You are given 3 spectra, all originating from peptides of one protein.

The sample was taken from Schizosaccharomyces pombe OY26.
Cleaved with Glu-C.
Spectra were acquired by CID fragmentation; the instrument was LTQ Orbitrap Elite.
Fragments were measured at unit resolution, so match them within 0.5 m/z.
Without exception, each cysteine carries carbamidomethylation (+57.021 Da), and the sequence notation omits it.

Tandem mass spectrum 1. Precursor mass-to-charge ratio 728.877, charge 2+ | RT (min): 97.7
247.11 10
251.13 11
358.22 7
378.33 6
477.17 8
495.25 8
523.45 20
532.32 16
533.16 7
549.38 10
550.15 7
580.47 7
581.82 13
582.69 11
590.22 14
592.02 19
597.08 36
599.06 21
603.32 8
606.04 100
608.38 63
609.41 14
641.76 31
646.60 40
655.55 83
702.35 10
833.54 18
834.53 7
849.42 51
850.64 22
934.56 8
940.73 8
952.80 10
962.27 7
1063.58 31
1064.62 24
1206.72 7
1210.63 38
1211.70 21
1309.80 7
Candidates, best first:
1. LHPFLPQTEFVE (almost certain)
Peak identities: [(247.11, "y2"), (849.42, "y7"), (1206.72, "y10"), (251.13, "b2"), (495.25, "b4"), (608.38, "b5"), (833.54, "b7"), (934.56, "b8"), (1063.58, "b9"), (532.32, "b9 2+"), (1210.63, "b10"), (606.04, "b10 2+"), (1309.80, "b11"), (655.55, "b11 2+"), (477.17, "b4-H2O"), (590.22, "b5-H2O"), (580.47, "a5"), (523.45, "y4 or b9-H2O 2+"), (609.41, "b5 M+1"), (834.53, "b7 M+1"), (1064.62, "b9 M+1"), (1211.70, "b10 M+1")]

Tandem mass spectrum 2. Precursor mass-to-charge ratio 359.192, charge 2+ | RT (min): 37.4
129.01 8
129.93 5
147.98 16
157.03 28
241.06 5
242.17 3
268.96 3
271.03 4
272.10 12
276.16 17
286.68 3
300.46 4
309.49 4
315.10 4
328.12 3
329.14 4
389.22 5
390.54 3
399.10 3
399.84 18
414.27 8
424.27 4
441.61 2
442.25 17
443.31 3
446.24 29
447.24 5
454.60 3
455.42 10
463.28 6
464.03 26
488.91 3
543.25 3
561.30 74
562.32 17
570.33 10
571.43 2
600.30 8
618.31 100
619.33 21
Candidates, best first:
1. VGDGIKE (almost certain)
Peak identities: [(147.98, "y1"), (276.16, "y2"), (389.22, "y3"), (446.24, "y4"), (561.30, "y5"), (618.31, "y6"), (157.03, "b2"), (272.10, "b3"), (329.14, "b4"), (442.25, "b5"), (570.33, "b6"), (543.25, "y5-H2O"), (600.30, "y6-H2O"), (424.27, "b5-H2O"), (129.01, "a2"), (414.27, "a5"), (443.31, "b5 M+1"), (447.24, "y4 M+1"), (562.32, "y5 M+1"), (571.43, "b6 M+1"), (619.33, "y6 M+1")]

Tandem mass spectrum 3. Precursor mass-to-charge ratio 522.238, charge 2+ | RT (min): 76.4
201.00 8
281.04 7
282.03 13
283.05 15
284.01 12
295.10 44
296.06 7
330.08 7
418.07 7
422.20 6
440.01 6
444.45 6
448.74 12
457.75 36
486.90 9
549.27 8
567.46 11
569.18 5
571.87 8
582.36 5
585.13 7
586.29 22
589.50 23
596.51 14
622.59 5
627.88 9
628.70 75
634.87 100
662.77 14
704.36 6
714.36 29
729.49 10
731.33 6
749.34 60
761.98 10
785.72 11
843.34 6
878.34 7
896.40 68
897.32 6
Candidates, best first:
1. [+42.0106]-SAEQKYFE (almost certain)
Peak identities: [(295.10, "y2"), (714.36, "y5"), (843.34, "y6"), (422.20, "y6 2+"), (457.75, "y7 2+"), (201.00, "b2"), (330.08, "b3"), (749.34, "b6"), (896.40, "b7"), (731.33, "b6-H2O"), (878.34, "b7-H2O"), (448.74, "b7 2+ or y7-H2O 2+"), (586.29, "y4 or b5")]

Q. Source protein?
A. Uncharacterized oxidoreductase C26F1.07 (SPAC26F1.07, Q10494).

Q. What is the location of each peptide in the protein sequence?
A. SAEQKYFE (2-9), VGDGIKE (66-72), LHPFLPQTEFVE (192-203).

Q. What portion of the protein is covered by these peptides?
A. 27 out of 321 residues (8%).